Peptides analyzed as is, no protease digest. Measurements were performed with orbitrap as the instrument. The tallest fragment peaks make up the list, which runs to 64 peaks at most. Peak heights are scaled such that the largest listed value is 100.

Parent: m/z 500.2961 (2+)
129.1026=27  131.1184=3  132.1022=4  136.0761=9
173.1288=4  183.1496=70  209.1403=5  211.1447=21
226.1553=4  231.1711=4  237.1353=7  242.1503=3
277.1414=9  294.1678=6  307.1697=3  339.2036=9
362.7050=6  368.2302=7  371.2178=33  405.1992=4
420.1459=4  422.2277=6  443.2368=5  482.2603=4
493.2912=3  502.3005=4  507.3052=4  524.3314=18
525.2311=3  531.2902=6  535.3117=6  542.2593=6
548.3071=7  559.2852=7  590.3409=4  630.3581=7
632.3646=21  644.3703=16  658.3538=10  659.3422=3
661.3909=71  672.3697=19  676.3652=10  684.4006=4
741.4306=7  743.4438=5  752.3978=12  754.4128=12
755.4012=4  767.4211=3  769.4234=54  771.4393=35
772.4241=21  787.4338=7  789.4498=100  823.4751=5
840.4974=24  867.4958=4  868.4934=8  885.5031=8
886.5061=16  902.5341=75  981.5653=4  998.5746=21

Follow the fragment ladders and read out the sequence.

Precursor record: m/z 500.2961 | charge 2+ | neutral mass 998.578 Da.

With water plus a proton (19.018) as the starting point, the y ladder from the C-terminus reads:
y1 132.1022: +113.0844 = L/I
y2 231.1711: +99.0689 = V
y3 368.2302: +137.0591 = H
y4 524.3314: +156.1012 = R
y5 661.3909: +137.0595 = H
y6 789.4498: +128.0589 = Q
y7 902.5341: +113.0843 = L/I
Mass difference, last y ion to MH+: 97.05 = P

b series from the N-terminal end, starting value H+ (1.007):
b2 211.1447: +210.1374 = possibly L/I + P
b3 339.2036: +128.0589 = Q
b5 632.3646: +293.1610 = possibly H + R
b6 769.4234: +137.0588 = H
b7 868.4934: +99.0700 = V
From the end of the b ladder to the whole peptide (MH+, less water): 113.08 = L/I

The peptide comes out as PLQHRHVL, calculated mass 998.577 Da. The masses do not tell L from I, so that choice is not read from the ladders.

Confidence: firm
Matched peaks: 132.1022 [y1] | 231.1711 [y2] | 368.2302 [y3] | 524.3314 [y4] | 661.3909 [y5] | 789.4498 [y6] | 902.5341 [y7] | 211.1447 [b2] | 339.2036 [b3] | 632.3646 [b5] | 769.4234 [b6] | 868.4934 [b7] | 507.3052 [y4-NH3] | 644.3703 [y5-NH3] | 772.4241 [y6-NH3] | 885.5031 [y7-NH3] | 752.3978 [b6-NH3] | 183.1496 [a2] | 741.4306 [a6] | 840.4974 [a7] | 209.1403 [internal-HV-CO] | 237.1353 [internal-HV] | 242.1503 [internal-LQ] | 294.1678 [internal-HR] | 422.2277 [internal-QHR] | 535.3117 [internal-LQHR] | 559.2852 [internal-QHRH]